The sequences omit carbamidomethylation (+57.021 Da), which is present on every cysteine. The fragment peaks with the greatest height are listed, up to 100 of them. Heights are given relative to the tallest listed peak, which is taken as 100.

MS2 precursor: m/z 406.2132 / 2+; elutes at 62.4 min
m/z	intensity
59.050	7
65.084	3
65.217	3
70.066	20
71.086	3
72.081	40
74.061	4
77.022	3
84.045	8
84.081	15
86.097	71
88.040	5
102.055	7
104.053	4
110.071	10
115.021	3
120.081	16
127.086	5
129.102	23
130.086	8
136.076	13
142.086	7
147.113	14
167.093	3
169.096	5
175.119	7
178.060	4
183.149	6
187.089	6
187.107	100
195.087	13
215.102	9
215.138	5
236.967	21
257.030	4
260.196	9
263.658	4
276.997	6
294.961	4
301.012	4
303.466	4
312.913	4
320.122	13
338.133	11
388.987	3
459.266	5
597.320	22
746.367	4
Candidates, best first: {"DVSSYLK": 0.80}
Annotated peaks:
mz,ion
187.107,a_2
86.097,immonium L/I
72.081,immonium V
129.102,y_1-H2O
597.320,y_5
84.081,immonium K-NH3
147.113,y_1
320.122,int. SSY-H2O
136.076,immonium Y
338.133,int. SSY
215.102,b_2
260.196,y_2
130.086,y_1-NH3
88.040,a_1

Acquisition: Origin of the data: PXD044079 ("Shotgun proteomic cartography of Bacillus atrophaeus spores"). Sample source (organism): Bacillus atrophaeus ATCC 9372. The sample: strain: ATCC 9372; material: spores; extract: SDS-PAGE single band, trypsin digest. Cleavage enzyme: trypsin. The peptides were measured on Q Exactive HF.